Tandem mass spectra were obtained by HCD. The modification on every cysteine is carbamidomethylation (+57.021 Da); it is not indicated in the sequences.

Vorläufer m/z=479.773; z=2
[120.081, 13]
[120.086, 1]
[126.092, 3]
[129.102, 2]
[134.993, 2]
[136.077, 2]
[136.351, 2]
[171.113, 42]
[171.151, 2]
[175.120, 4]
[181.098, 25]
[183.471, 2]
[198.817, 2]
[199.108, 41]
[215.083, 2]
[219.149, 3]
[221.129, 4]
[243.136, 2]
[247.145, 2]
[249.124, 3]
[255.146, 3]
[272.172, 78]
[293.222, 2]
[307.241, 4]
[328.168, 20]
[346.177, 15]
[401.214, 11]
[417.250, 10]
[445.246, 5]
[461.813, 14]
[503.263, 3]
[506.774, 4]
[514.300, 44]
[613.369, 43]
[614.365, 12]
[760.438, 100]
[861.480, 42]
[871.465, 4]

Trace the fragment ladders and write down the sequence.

Neutral precursor mass: 957.531 Da, from m/z 479.773 at charge 2+.

y ions, from the C-terminus, starting at water plus a proton (19.018):
y1 175.120: +156.102 = R
y2 272.172: +97.052 = P
y3 401.214: +129.042 = E
y4 514.300: +113.086 = L/I
y5 613.369: +99.069 = V
y6 760.438: +147.069 = F
y7 861.480: +101.042 = T
How far from the last y ion to MH+? 97.06 = P

Series: b; read from: N-terminus; start: a proton (1.007):
b2 199.108: +198.101 = a gap consistent with P + T
b3 346.177: +147.069 = F
b4 445.246: +99.069 = V

Peptide match PTFVLEPR; calc. mass 957.528 Da. These steps cannot tell L from I.

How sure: near certain, 99%
Peak annotations: {"760.438": "y6", "272.172": "y2", "514.300": "y4", "613.369": "y5", "861.480": "y7", "171.113": "a2", "199.108": "b2", "181.098": "b2-H2O", "328.168": "b3-H2O", "346.177": "b3", "120.081": "Imm-F", "401.214": "y3", "417.250": "a4", "445.246": "b4", "221.129": "TF-CO internal", "175.120": "y1", "255.146": "y2-NH3", "219.149": "FV-CO internal", "249.124": "TF internal", "247.145": "FV internal", "243.136": "LE internal"}